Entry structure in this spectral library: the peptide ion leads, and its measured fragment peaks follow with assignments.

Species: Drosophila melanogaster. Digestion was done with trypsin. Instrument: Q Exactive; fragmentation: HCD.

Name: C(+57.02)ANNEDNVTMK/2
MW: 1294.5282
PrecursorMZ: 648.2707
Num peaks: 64
102.0554 4 Imm-E
104.0533 8 Imm-M
113.0715 22
116.0166 10
129.1023 28 y1-18
130.0865 17 y1-17
133.0430 50 a1
136.0755 6
141.0659 21
144.0114 5
147.1128 40 y1
157.0973 5
158.0924 6 AN-28 internal
159.0589 17
161.0383 8
175.1188 25
184.0720 5
186.0874 5 AN internal
187.0535 31
199.1080 5
201.1238 7 VT internal
204.0800 100 a2
205.1017 5
212.0667 7
214.1192 4 NV internal
215.0485 6
216.0979 4 NE-28 internal
226.3782 7
229.0939 7 NN internal
230.0773 6 DN internal
231.0919 9
232.0750 25 b2
241.1553 18
244.0924 4 NE internal
257.1609 5
270.1429 5
274.1873 61
274.2200 4
278.1521 22 y2
284.0704 4
297.1563 4 NVT-18 internal
303.7469 5
304.1621 7
315.1641 5 NVT internal
329.2546 4
341.1098 7 NED-18 internal
346.1178 10 b3
359.1207 7 NED internal
379.2000 37 y3
412.1811 5
430.1925 6 DNVT internal
456.1338 7
473.1624 8 NNED internal
478.2678 6 y4
553.1506 4
587.2059 5
592.3127 9 y5
631.3157 8
632.3101 7
669.2451 5
707.3400 11 y6
836.3787 6 y7
950.4185 4 y8
1064.4746 6 y9
Conf.: 0.99

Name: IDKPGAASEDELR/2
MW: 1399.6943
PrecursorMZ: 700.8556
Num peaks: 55
110.0716 5
110.9084 2
112.0873 3 Imm-R-17
115.0873 3
127.0873 3 PG-28 internal
129.1027 100
136.0752 2
155.0821 12 PG internal
158.0924 5 y1-17
175.1197 26 y1
176.7198 2
183.1141 3
190.1651 2
198.1247 4
199.0720 3
201.1239 4 a2
209.0928 7
226.1191 45 PGA internal
229.1180 3 b2
244.1296 23 DK internal
246.1563 4
263.0697 3
269.1609 3
271.1772 4 y2-17
288.2037 20 y2
297.1574 8 PGAA internal
303.7636 6
332.1086 3 SED internal
387.1996 3
417.2473 22 y3
522.7524 7 y10(2+)
532.2731 8 y4
578.2960 2
621.2875 5
628.2607 4
661.3184 3 y5
684.3920 2
739.3068 3
748.3521 12 y6
749.3447 3
756.3580 2
757.3013 2
819.3882 13 y7
835.3925 3
836.4066 2
870.3953 2
890.4287 9 y8
891.4208 4
929.4349 2 y9-18
947.4469 27 y9
975.8324 2
1026.4813 4 y10-18
1027.4762 4 y10-17
1044.5001 76 y10
1138.2778 2
Conf.: 0.99

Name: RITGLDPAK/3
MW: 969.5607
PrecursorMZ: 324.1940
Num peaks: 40
110.0721 7
110.8989 10
112.0873 21 Imm-R-17
120.0812 14
126.1766 7
129.1023 61 y1-18
130.0866 44 y1-17
134.9720 8
136.0759 15
140.0830 8
141.1024 32 PA-28 internal
143.1180 16
147.1128 69 y1
157.1083 16
158.1052 16 y3(2+)
169.0974 21 PA internal
175.1197 18
185.0927 16 DP-28 internal
187.1084 10
197.1288 9
198.0999 10
200.1418 10
210.1680 10
213.0872 14 DP internal
218.1499 46 y2
225.1711 26
227.7532 14
233.1158 8
242.1965 15 a2
270.1938 15 b2
303.7617 16
315.2023 81 y3
342.9976 25
353.2286 13 b3-18
371.2399 9 b3
384.2373 20
400.2674 43 a4
428.2609 100 b4
513.3532 34 a5
541.3464 16 b5
Conf.: 0.99

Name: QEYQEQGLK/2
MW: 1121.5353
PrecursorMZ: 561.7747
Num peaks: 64
101.0712 15 a1
102.0553 12 Imm-E
110.0714 5
119.0485 4
120.0805 12
129.0656 10
129.1025 44 y1-18
130.0863 33 y1-17
136.0635 6
136.0757 100 Imm-Y
143.1189 5
147.1128 42 y1
152.0559 5
167.0809 10
175.1185 5
181.0972 9
187.1436 13
195.0766 14
204.1350 4
212.1023 14
213.0868 8
227.1341 7
228.1335 6
230.1139 8 a2
234.1443 8
240.0977 23 b2-18
241.0811 12 b2-17
247.1059 6
258.1084 11 b2
260.1959 5 y2
275.1713 6
292.1280 9 YQ internal
297.1194 5
303.7633 8
317.2168 13 y3
335.1924 12
369.1392 5
403.1603 8 b3-18
411.1614 9
421.1711 5 b3
426.1591 7
428.2523 14 y4-17
445.2749 7 y4
449.2334 6
526.3029 14
531.2162 7 b4-18
539.2842 5
544.3099 14
545.3256 7
556.3069 6 y5-18
566.2578 5
574.3207 7 y5
626.3107 7
660.2626 8 b5-18
677.2925 6
685.3494 11 y6-17
702.3739 9 y6
722.3401 4
778.3353 5 a6
806.3350 8 b6
845.3378 5 b7-18
865.4408 9 y7
872.4624 4
877.3607 6
Conf.: 0.99

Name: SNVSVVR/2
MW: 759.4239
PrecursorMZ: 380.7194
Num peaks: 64
110.0716 14
112.0872 8 Imm-R-17
113.0709 9
115.0503 29
115.0864 7
116.0706 9
127.0867 21
129.1023 73
130.0862 39
136.0757 31
141.0658 9
141.1021 27
142.0974 12
147.1126 63
152.0703 8
157.0607 38
157.1334 71
158.0924 42 y1-17
159.1126 19
167.0448 11
169.0971 28
171.1487 8
174.0869 12 a2
175.1187 100 y1
185.0551 27 b2-17
185.1281 12
186.1237 58
187.0710 9
187.1074 28
201.1231 10
202.0819 72 b2
207.1126 15
215.1383 9
218.1494 12
223.1073 11
225.0984 21
230.1492 14
234.1442 10
248.1599 54
254.1496 11
256.1285 29
257.1598 30 y2-17
259.1393 16
268.1652 8 VSV-18 internal
272.1707 17
274.1868 19 y2
284.1235 12 b3-17
286.1754 9 VSV internal
295.0924 8
296.1270 19
324.1647 8
328.6832 9
331.1963 14
361.2427 9
366.1279 9
373.2546 35 y3
432.2818 11
460.2870 89 y4
462.2664 26
477.2095 8
547.3076 16
559.3597 39 y5
577.2932 56
662.3436 8
Conf.: 0.98